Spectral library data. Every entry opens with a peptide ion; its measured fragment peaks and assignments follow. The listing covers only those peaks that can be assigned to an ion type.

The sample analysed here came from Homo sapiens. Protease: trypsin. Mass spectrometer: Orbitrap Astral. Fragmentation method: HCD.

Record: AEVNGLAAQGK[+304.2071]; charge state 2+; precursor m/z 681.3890
171.113 14 int. GL
173.091 15 a2
201.087 55 b2
285.155 34 int. NGL
300.153 16 b3
305.214 23 whole tag
396.188 10 b4-H2O
451.318 41 y1
454.192 10 b5-NH3
471.218 20 b5
508.342 100 y2
567.276 14 b6-NH3
584.306 14 b6
618.387 27 y3-H2O
619.372 40 y3-NH3
636.401 59 y3
638.311 8 b7-NH3
690.404 16 y4-NH3
707.438 99 y4
778.473 67 y5
948.582 21 y7
Confidence: near certain

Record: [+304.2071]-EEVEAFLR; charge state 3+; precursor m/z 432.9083
120.081 25 immonium F
175.119 37 y1
191.118 9 int. AF-CO
201.088 6 int. EA
219.112 3 int. AF
233.164 14 int. FL-CO
261.159 6 int. FL
271.174 4 y2-NH3
288.202 17 y2
435.272 31 y3
506.311 32 y4
535.306 7 a2
563.298 100 b2
617.340 21 y5-H2O
635.348 100 y5
662.368 33 b3
791.423 15 b4
862.449 8 b5
Confidence: near certain